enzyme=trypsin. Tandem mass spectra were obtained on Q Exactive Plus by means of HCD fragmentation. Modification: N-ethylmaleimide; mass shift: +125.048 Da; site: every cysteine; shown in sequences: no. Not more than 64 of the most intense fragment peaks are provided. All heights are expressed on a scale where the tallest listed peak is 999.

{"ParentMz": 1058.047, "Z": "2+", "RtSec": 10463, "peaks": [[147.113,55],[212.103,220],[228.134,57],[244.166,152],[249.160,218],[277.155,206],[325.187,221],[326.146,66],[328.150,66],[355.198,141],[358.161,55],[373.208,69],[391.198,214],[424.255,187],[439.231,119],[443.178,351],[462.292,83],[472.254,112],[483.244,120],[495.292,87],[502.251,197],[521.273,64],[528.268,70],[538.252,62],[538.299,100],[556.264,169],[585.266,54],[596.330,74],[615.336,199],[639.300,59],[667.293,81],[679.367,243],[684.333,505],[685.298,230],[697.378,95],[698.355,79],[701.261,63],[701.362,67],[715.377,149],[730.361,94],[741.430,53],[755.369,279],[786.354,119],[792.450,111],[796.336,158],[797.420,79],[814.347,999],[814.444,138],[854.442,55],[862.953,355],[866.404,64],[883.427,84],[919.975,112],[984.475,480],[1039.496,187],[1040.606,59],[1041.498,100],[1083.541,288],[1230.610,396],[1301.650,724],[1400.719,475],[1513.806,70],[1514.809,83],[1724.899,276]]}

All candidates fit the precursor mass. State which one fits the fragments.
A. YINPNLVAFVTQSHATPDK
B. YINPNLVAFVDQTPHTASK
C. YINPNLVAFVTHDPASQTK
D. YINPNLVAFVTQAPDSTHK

Candidate D. b and y ions that find a matching peak: 16 for A, 14 for B, 15 for C and 18 for D.

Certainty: 99%
Peak labels:
y1: 147.11
internal NP: 212.10
internal IN: 228.13
a2: 249.16
b2: 277.16
internal INP: 325.19
internal NPN: 326.15
b3: 391.20
internal PNLV: 424.26
internal INPN: 439.23
y4: 472.25
internal PNLVA: 495.29
b5-NH3: 585.27
y6: 684.33
b6-NH3: 698.36
b6: 715.38
y7: 755.37
b7-NH3: 797.42
b7: 814.44
y16-NH3(2+): 854.44
y16(2+): 862.95
y8-NH3: 866.40
y8: 883.43
y17(2+): 919.98
y9: 984.48
y10: 1083.54
y11: 1230.61
y12: 1301.65
y13: 1400.72
y14: 1513.81
y14+i: 1514.81
y16: 1724.90